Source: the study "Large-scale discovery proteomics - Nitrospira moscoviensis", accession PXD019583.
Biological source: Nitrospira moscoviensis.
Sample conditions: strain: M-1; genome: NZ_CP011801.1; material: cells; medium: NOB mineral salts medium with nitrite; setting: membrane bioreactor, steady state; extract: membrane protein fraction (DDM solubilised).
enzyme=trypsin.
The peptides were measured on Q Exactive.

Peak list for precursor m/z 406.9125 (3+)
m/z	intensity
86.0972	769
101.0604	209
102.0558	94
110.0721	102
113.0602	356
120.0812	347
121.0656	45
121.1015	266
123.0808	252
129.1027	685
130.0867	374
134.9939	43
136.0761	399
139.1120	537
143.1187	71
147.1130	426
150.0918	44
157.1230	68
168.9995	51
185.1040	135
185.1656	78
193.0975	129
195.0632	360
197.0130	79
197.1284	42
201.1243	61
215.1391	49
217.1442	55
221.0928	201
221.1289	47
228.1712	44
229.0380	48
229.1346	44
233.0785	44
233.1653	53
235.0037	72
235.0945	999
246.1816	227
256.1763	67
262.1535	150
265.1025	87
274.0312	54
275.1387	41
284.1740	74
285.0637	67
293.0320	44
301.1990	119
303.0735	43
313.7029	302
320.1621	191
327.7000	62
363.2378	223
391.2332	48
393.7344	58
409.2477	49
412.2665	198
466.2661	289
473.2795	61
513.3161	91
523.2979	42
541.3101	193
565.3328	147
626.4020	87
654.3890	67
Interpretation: (+27.99)-RVKELVGYVK 75%; alternatively other 25%
Fragment ions: {"86.0972": "imm. L/I", "102.0558": "imm. E", "129.1027": "y1-18", "130.0867": "y1-17", "136.0761": "imm. Y", "147.1130": "y1", "185.1040": "b1", "228.1712": "y2-18", "246.1816": "y2", "256.1763": "a2", "262.1535": "b4-18^2+", "284.1740": "b2", "320.1621": "VGY internal", "327.7000": "b5^2+", "391.2332": "y3-18", "409.2477": "y3", "412.2665": "b3", "466.2661": "y4", "513.3161": "a4", "523.2979": "b4-18", "541.3101": "b4", "565.3328": "y5", "626.4020": "a5", "654.3890": "b5"}